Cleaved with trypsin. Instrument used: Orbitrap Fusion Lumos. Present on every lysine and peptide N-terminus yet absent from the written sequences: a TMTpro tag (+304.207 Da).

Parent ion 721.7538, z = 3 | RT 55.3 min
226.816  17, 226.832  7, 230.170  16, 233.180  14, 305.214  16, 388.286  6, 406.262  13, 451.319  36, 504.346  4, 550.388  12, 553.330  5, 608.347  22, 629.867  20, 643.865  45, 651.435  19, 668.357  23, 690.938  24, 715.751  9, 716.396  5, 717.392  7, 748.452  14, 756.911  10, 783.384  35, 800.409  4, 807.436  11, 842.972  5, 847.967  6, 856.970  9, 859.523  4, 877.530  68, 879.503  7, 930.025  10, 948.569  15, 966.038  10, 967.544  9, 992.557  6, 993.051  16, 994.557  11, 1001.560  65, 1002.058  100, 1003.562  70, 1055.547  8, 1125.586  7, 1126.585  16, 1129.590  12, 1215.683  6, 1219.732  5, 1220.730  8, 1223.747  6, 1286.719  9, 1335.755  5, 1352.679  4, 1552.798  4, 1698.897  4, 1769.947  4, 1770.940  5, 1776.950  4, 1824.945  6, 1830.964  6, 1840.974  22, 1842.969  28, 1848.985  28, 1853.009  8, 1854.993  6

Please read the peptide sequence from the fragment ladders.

For the precursor at m/z 721.7538 in charge state 3+, the neutral mass is 2162.240 Da.

Series: y; read from: C-terminus; start: water plus a proton (19.018):
y1 451.319: +432.301 = K(+304.21)
y2 550.388: +99.069 = V
y3 651.435: +101.047 = T
y5 877.530: +226.095 = a gap that may be E + P (this step gives no order)
y6 948.569: +71.039 = A
Last y ion to whole peptide (MH+): 1214.68 = a gap of unknown composition

b ions in order from the N-terminus, measured from a proton (1.007):
b1 406.262: +405.255 = T with the terminal +304.21
b2 553.330: +147.068 = F
b3 668.357: +115.027 = D
b4 783.384: +115.027 = D
b5 1215.683: +432.299 = K(+304.21)
b6 1286.719: +71.036 = A

Combined: TFDDKA(226.095 Da)TVK. These steps give only the mass of each gap.

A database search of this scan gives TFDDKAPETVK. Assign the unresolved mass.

Gap 226.095 -> PE (226.095)
The whole peptide comes to 2162.240 Da, against 2162.240 measured.

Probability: 99%
Fragment assignments: 451.319 is y1, 550.388 is y2, 651.435 is y3, 877.530 is y5, 948.569 is y6, 690.938 is y7^2, 748.452 is y8^2, 879.503 is y10^2, 406.262 is b1, 553.330 is b2, 668.357 is b3, 783.384 is b4, 1215.683 is b5, 608.347 is b5^2, 1286.719 is b6, 643.865 is b6^2, 756.911 is b8^2, 807.436 is b9^2, 856.970 is b10^2, 859.523 is y5-18, 847.967 is b10-18^2, 715.751 is precursor-18^3, 305.214 is tag ion